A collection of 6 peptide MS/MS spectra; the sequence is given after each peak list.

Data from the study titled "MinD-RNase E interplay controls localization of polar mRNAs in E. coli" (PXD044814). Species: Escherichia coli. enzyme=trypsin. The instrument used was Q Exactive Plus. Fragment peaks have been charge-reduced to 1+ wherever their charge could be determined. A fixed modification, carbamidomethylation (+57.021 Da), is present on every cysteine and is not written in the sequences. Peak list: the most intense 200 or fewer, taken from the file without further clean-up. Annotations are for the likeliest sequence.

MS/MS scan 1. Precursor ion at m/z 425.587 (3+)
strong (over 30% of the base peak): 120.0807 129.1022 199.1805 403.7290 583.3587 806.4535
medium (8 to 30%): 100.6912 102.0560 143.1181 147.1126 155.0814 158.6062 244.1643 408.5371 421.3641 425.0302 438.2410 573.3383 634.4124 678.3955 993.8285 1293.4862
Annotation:
y1	147.1126
y2	244.1643
y4	438.2410
y8	806.4535
y8 2+	403.7290
y1-H2O	129.1022
a2	199.1805
immonium E	102.0560
Assignment: LLIEPTGLGHPK
Est. probability: 0.90
Modified residues: none; Molecular formula: C59H99N15O16

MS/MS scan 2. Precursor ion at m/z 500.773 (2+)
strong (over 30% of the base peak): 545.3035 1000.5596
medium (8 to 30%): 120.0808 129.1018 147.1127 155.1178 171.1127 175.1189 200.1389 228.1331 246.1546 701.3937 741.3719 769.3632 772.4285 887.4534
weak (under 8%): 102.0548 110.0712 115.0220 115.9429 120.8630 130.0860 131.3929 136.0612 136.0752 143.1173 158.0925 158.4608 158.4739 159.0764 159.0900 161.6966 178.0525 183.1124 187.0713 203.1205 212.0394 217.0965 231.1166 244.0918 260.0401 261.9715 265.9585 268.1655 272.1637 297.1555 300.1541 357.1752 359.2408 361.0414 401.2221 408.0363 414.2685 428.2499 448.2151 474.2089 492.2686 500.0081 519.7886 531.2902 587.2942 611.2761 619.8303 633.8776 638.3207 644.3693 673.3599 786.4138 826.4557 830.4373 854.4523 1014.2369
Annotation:
y1	175.1189
y2	246.1546
y3	359.2408
y5	545.3035
y6	644.3693
y7	701.3937
y8	830.4373
y9	887.4534
b2	171.1127
b3	300.1541
b4	357.1752
y1-NH3	158.0925
a2	143.1173
a3	272.1637
p-NH3 2+	492.2686
internal GEG	244.0918
immonium E	102.0548
Assignment: LGEGVGELAR
Est. probability: 0.99
Modified residues: none; Molecular formula: C42H73N13O15

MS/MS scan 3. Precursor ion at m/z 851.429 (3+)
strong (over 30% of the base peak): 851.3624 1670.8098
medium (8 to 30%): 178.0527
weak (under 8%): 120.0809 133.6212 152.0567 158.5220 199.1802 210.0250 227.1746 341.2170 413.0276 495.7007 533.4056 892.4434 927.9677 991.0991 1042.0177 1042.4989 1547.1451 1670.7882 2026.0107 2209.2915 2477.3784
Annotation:
y15	1670.8098
y16 2+	892.4434
y17 2+	927.9677
y19 2+	1042.0177
b2	227.1746
b3	341.2170
a2	199.1802
immonium F	120.0809
Assignment: LLNENNALPPLANFKDESGNEPR
Est. probability: 0.90
Modified residues: none; Molecular formula: C110H174N32O38

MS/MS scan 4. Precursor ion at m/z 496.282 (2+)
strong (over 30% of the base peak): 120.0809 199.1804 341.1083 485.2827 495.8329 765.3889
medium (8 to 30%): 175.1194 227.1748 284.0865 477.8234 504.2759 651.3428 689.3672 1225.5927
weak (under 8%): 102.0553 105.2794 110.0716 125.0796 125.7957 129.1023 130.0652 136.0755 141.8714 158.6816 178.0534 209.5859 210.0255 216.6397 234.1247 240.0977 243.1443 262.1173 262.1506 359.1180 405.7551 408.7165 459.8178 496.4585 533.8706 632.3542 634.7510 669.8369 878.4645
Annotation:
y1	175.1194
y2	262.1506
y4	504.2759
y5	651.3428
y6	765.3889
y7	878.4645
b2	227.1748
a2	199.1804
internal NF-CO	234.1247
internal NF	262.1173
immonium E	102.0553
immonium F	120.0809
Assignment: LLNFLESR
Est. probability: 0.99
Modified residues: none; Molecular formula: C45H74N12O13

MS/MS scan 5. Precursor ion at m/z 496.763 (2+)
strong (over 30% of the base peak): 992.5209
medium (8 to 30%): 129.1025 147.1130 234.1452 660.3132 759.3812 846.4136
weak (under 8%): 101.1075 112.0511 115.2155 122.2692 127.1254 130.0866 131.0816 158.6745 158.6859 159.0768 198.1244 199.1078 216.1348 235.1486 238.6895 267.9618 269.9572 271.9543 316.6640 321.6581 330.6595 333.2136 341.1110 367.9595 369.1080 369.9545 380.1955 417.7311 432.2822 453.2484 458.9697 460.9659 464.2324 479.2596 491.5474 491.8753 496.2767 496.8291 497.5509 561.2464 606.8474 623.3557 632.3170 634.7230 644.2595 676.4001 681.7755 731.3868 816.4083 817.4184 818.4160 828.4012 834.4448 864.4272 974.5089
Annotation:
y1	147.1130
y2	234.1452
y3	333.2136
y4	432.2822
y7	834.4448
y7 2+	417.7311
y8 2+	453.2484
b2	159.0768
b5	561.2464
b6	660.3132
b6 2+	330.6595
b7	759.3812
b7 2+	380.1955
b8	846.4136
y1-H2O	129.1025
y1-NH3	130.0866
y2-H2O	216.1348
y7-NH3	817.4184
b6-H2O 2+	321.6581
b8-H2O	828.4012
a2	131.0816
a6	632.3170
a7	731.3868
a8	818.4160
p	992.5209
immonium K	101.1075
y2 M+1	235.1486
Assignment: SAMRDVVSK
Est. probability: 0.99
Modified residues: none; Molecular formula: C40H73N13O14S

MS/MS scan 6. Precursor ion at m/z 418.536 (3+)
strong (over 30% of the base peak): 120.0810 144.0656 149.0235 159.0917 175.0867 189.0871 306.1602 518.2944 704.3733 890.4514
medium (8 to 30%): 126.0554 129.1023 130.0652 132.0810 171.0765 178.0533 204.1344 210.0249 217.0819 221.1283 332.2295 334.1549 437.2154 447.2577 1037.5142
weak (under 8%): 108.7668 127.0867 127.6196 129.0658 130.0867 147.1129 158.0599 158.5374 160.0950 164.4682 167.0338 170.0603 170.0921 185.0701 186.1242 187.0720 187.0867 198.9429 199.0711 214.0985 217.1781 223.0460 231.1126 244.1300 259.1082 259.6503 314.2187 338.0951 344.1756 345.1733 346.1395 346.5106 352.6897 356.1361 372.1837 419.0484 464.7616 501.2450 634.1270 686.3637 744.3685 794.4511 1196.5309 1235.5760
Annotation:
y1	147.1129
y2	204.1344
y3	332.2295
y4	447.2577
y5	518.2944
y5 2+	259.6503
y6	704.3733
y6 2+	352.6897
y7	890.4514
y8	1037.5142
y8 3+	346.5106
b2	217.0819
y1-H2O	129.1023
y1-NH3	130.0867
y2-H2O	186.1242
y3-H2O	314.2187
y6-H2O	686.3637
y6-NH3 2+	344.1756
y7-NH3 2+	437.2154
b2-H2O	199.0711
b3-H2O	346.1395
a2	189.0871
internal AD	187.0720
internal DK	244.1300
internal FW-CO	306.1602
internal FW	334.1549
internal WADK	501.2450
immonium F	120.0810
immonium W	159.0917
immonium W M+1	160.0950
Assignment: DTFWWADKGK
Est. probability: 0.99
Modified residues: none; Molecular formula: C60H80N14O16